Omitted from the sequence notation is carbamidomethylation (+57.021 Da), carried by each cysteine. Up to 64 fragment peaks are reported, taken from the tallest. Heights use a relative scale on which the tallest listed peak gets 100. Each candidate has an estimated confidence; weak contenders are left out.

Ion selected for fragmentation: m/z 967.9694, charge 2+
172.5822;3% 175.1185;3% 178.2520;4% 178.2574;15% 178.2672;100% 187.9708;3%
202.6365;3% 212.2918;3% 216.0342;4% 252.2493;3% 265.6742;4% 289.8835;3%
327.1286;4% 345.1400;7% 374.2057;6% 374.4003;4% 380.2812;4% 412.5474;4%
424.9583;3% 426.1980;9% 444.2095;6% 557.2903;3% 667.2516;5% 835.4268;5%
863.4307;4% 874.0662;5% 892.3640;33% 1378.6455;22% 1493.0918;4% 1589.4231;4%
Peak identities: y5 667.2516 | y7 892.3640 | y11 1378.6455 | b4 345.1400 | b5 444.2095 | b6 557.2903 | b4-18 327.1286 | b5-18 426.1980 | PLY internal 374.2057
Potential peptides:
  AGDTVIPLYIPQCGE(me)CK [less likely]
Precursor neutral mass: 1933.924 Da

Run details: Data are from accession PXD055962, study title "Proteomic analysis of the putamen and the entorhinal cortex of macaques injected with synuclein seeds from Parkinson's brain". Sample details: organism: Papio (baboon). The peptides result from digestion with trypsin. Instrument: Orbitrap Fusion Lumos (fragmentation by HCD).